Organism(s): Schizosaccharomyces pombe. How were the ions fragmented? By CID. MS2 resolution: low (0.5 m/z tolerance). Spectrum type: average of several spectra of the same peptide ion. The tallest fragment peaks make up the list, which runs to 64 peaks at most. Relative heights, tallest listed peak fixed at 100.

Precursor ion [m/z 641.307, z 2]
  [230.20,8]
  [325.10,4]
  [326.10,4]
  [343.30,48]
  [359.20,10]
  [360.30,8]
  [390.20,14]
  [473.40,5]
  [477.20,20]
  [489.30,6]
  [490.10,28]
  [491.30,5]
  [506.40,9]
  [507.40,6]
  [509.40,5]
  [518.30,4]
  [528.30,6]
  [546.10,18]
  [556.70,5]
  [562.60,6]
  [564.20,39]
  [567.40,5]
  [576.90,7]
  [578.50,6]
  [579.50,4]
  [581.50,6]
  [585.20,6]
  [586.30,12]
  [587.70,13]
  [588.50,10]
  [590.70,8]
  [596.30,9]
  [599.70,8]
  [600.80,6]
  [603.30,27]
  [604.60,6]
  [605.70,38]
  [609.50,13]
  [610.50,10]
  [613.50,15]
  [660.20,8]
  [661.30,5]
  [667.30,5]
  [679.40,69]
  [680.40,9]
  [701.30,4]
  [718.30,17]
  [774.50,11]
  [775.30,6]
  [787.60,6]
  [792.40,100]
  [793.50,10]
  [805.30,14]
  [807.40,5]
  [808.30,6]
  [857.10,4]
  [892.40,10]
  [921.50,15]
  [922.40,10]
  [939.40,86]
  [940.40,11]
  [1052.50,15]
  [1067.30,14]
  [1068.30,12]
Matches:
1) NDLFLDSSSQR (confident, 99%)
Mods: none
Calculated mass: 1280.5997 Da
Share of listed intensity explained: 61%
Cleavages seen: 7 of 10
Source protein: DNA replication licensing factor mcm4 (mcm4, P29458)
Location: 84-94
Organism: Schizosaccharomyces pombe
Fragment assignments: b3-H2O = 325.10, b3-NH3 = 326.10, b3 = 343.30, y3 = 390.20, y4 = 477.20, b4 = 490.10, b4 isotope = 491.30, y5 = 564.20, b5-H2O = 585.20, b5-NH3 = 586.30, b5 = 603.30, y6 = 679.40, y6 isotope = 680.40, b6-NH3 = 701.30, b6 = 718.30, y7 = 792.40, y7 isotope = 793.50, b7 = 805.30, b8 = 892.40, y8-H2O = 921.50, y8 = 939.40, y8 isotope = 940.40, y9 = 1052.50